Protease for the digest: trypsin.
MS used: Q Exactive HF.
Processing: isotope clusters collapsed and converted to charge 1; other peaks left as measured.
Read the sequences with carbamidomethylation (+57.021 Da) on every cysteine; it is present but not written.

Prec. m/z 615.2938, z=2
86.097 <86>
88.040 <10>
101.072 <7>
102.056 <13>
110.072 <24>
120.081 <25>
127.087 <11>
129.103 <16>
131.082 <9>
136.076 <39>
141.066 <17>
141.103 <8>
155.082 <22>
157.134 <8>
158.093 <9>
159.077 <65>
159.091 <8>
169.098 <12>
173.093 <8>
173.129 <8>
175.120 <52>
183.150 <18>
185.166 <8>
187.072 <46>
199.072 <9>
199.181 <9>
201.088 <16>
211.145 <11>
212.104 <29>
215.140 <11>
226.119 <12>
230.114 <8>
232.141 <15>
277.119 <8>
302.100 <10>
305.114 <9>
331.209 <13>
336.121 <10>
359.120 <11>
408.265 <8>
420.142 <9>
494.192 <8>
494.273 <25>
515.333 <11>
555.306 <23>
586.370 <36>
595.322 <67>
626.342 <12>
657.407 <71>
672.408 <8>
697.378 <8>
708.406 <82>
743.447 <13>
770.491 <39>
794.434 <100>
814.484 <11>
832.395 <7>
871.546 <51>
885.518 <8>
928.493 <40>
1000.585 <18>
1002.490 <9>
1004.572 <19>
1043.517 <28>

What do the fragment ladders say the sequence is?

In neutral form, the 2+ precursor at m/z 615.2938 has a mass of 1228.573 Da.

y series, read from the C-terminus, starting from water plus a proton (19.018):
y1 175.120: +156.102 = R
y2 232.141: +57.021 = G
y3 331.209: +99.068 = V
y4 494.273: +163.064 = Y
y5 595.322: +101.049 = T
y6 708.406: +113.084 = L/I
y8 928.493: +220.087 = possibly G + Y (order not shown)
y9 1043.517: +115.024 = D
From the end of the y ladder to the whole peptide (MH+): 186.06 = possibly W, or A + D, or E + G (order not shown)

Beginning at a proton (1.007), read the b ions from the N-terminus:
b 187.072: +186.065 = possibly W, or A + D, or E + G (order not shown)
b 302.100: +115.028 = D
b 359.120: +57.020 = G

Joining the ladders at b 359.120 and y 708.406: 163.06 = Y

These singly charged ions give only part of the sequence: [gap 186.065]DGYLTYVGR. L = Leu or Ile.

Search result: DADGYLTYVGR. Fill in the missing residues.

The gap of 186.065 is DA, calculated 186.064.
The peptide's calculated mass is 1228.572 Da.

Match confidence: very high, 99%
What each peak is: imm L/I (86.10), a1 (88.04), imm Y (136.08), y1-17 (158.09), a2 (159.08), y1 (175.12), b2 (187.07), int. LT (215.14), y2 (232.14), b3 (302.10), y3 (331.21), int. DGY (336.12), b4 (359.12), y4 (494.27), y5 (595.32), y6 (708.41), y8 (928.49), y9 (1043.52)